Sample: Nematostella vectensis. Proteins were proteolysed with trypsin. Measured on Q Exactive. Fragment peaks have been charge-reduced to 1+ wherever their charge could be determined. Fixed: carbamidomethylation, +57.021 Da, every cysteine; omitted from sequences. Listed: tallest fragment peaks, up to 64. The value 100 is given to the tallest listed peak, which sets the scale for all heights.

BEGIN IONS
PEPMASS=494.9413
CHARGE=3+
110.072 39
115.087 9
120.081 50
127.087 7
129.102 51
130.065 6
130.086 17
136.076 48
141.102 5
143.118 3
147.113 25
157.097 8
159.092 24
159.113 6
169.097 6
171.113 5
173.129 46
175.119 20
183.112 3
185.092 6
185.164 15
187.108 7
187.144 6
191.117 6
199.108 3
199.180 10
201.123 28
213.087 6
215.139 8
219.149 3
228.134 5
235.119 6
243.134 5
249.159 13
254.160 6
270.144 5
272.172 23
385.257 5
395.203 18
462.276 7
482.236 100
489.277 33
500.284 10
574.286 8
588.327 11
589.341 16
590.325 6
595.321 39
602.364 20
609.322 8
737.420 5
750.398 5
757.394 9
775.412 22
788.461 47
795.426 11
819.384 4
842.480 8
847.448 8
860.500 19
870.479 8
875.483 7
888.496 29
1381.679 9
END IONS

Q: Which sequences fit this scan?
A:
- (-17.03)-QKIHPTSIISGYR 0.99

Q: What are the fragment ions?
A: 110.07 (H immonium), 136.08 (Y immonium), 175.12 (y1), 395.20 (y3), 482.24 (y4), 595.32 (y5), 757.39 (b7-H2O), 775.41 (b7), 860.50 (a8), 870.48 (b8-H2O), 888.50 (b8)

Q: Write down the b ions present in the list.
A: b7 and b8.